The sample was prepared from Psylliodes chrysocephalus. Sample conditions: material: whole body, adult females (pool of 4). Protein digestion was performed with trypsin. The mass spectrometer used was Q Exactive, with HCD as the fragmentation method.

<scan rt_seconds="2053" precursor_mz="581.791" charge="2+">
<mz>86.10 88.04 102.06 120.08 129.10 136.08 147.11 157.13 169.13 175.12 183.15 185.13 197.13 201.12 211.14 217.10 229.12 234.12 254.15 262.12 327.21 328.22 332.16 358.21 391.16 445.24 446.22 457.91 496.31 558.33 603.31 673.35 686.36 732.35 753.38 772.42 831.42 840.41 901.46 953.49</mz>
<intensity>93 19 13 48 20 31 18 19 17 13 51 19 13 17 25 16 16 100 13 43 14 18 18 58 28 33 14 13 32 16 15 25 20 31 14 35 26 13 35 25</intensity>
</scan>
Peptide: NFEVDISPNK
Probability correct: 0.99
Modifications: none
Explained intensity: 57%
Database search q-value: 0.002
Order not fixed by the main ion series: N1-F2, P8-N9
Assigned peaks: [(86.10, "imm L/I"), (88.04, "imm D"), (102.06, "imm E"), (120.08, "imm F"), (129.10, "y1-H2O"), (147.11, "y1"), (201.12, "int. IS"), (229.12, "int. EV"), (234.12, "a2"), (262.12, "b2"), (358.21, "y3"), (391.16, "b3"), (445.24, "y4"), (558.33, "y5"), (673.35, "y6"), (772.42, "y7"), (901.46, "y8")]